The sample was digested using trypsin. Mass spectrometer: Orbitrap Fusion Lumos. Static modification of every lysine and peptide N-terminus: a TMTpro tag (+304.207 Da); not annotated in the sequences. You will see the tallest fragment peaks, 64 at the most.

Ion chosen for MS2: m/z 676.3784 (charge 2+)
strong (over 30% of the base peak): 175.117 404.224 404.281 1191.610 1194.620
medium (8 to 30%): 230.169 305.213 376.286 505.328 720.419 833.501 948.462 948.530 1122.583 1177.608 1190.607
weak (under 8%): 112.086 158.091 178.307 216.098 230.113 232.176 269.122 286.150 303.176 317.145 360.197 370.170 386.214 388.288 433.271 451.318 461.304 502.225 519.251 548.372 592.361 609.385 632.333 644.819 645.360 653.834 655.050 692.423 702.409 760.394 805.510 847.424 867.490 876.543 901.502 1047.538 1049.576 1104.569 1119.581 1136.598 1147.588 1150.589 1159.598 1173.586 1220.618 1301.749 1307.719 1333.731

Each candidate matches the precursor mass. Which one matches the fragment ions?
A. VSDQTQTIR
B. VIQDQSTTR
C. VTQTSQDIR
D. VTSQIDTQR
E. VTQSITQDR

Answer: D
Per candidate, the matched b and y ions number 3 for A, 3 for B, 5 for C, 15 for D and 9 for E.

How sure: high
Ion assignments: 404.224 y3, 404.281 b1, 175.117 y1, 720.419 b4, 948.530 b6, 948.462 y8, 833.501 b5, 376.286 a1, 305.213 whole tag, 505.328 b2, 303.176 y2, 847.424 y7, 286.150 y2-NH3, 519.251 y4, 592.361 b3, 1049.576 b7, 230.113 int(TQ), 158.091 y1-NH3, 502.225 y4-NH3, 702.409 b4-H2O, 632.333 y5, 386.214 y3-H2O, 692.423 a4, 760.394 y6, 216.098 int(SQ), 317.145 int(TSQ), 805.510 a5, 112.086 imm(R-NH3)